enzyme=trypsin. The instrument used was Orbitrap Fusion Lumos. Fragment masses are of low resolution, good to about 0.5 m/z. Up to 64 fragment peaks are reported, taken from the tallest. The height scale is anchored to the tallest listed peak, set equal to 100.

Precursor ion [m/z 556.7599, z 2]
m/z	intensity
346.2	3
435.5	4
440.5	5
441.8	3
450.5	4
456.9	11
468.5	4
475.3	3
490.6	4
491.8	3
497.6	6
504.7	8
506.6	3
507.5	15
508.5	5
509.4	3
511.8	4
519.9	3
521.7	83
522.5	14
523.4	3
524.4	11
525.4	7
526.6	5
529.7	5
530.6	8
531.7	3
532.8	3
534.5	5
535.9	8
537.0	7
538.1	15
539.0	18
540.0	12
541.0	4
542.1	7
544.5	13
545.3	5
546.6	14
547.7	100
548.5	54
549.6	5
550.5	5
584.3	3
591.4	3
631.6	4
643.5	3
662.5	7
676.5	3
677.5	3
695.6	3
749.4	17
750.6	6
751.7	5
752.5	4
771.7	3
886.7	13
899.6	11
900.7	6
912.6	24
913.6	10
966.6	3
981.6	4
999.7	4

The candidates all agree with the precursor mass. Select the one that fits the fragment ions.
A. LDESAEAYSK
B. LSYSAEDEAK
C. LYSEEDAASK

Best fit: B

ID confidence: fairly high
Fragment assignments:
346.2,b3-H2O
456.9,y8++
522.5,b5
523.4,b5 isotope
547.7,parent-H2O++
591.4,y5
662.5,y6
749.4,y7
750.6,y7 isotope
912.6,y8
913.6,y8 isotope
966.6,b9
981.6,y9-H2O